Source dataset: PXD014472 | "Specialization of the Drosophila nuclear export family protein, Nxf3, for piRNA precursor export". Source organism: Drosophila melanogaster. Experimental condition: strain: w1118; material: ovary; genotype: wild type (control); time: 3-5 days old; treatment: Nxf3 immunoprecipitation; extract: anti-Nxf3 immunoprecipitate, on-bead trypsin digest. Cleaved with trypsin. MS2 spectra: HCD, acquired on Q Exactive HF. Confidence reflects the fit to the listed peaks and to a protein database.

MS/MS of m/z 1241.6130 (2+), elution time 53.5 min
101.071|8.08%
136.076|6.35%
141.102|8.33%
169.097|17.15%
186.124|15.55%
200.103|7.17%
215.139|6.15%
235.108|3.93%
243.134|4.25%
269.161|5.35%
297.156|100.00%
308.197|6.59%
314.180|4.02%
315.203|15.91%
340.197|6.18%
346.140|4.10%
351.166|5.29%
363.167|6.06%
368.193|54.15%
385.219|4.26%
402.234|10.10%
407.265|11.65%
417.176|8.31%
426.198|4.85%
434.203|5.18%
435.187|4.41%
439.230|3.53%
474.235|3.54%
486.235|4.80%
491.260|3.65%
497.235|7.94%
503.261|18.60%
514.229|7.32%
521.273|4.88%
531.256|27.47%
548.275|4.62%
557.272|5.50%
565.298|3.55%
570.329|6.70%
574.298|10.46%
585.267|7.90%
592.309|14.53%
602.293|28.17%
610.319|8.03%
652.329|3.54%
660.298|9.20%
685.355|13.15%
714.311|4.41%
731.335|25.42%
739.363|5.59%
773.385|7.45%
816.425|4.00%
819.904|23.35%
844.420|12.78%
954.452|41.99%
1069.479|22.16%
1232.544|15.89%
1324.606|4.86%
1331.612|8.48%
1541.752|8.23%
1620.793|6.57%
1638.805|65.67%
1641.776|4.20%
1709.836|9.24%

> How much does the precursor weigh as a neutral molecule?
Computed: 2481.211 Da. Method: (m/z − 1.00728) × 2.

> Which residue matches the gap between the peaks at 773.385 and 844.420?
gap=71.035; residue=alanine (A); residue mass=71.037

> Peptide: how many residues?
23 residues.

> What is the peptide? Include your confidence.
{"EIPAQAYAPPIVYN(deam)SQSSYSPAK": "confident, 99%"}

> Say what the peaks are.
imm Q 101.071; imm Y 136.076; a(2) 215.139; b(2) 243.134; int(PAQ) 297.156; int(PPI) 308.197; y(3) 315.203; int(QAY) 363.167; int(PAQA) 368.193; y(4) 402.234; int(PPIV) 407.265; int(AQAY) 434.203; int(SYSP) 435.187; b(5)-H2O 521.273; int(PAQAY) 531.256; y(5)-NH3 548.275; y(5) 565.298; int(PPIVY) 570.329; b(6)-H2O 592.309; int(PAQAYA) 602.293; b(6) 610.319; y(6) 652.329; int(PPIVYN(deam)) 685.355; y(7) 739.363; b(7) 773.385; a(8) 816.425; y(15)²⁺ 819.904; b(8) 844.420; y(9) 954.452; y(10) 1069.479; y(11) 1232.544; y(12) 1331.612; y(14) 1541.752; y(15)-H2O 1620.793; y(15) 1638.805; y(16) 1709.836